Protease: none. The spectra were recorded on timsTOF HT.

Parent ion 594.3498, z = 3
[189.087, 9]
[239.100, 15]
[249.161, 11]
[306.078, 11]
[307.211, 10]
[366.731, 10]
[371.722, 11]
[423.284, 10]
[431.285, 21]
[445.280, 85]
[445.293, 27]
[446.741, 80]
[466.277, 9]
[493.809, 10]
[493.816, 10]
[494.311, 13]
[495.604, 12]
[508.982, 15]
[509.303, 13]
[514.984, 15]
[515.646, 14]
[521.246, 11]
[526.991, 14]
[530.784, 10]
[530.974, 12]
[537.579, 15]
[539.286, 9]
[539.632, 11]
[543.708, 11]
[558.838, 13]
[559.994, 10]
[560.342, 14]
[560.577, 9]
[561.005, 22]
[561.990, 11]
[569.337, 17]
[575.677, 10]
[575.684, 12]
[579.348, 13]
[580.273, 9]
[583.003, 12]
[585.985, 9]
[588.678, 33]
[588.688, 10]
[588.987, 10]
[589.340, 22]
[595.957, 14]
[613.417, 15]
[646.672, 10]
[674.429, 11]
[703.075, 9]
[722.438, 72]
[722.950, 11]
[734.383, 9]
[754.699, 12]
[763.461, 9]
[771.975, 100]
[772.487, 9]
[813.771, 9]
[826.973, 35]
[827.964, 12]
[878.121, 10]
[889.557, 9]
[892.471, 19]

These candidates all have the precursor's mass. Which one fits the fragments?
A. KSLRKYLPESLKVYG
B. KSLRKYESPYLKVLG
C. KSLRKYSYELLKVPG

Candidate A. A count of matched b and y ions gives 12 for A, 3 for B and 3 for C.

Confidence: 99%
Labelled peaks: 771.975: b13^2; 445.280: b7^2; 446.741: y8^2; 722.438: b12^2; 826.973: y14^2; 588.678: precursor-NH3^3; 892.471: y8; 613.417: b5; 239.100: y2; 579.348: y5; 307.211: b5^2; 493.809: b8^2; 763.461: b13-NH3^2; 889.557: b7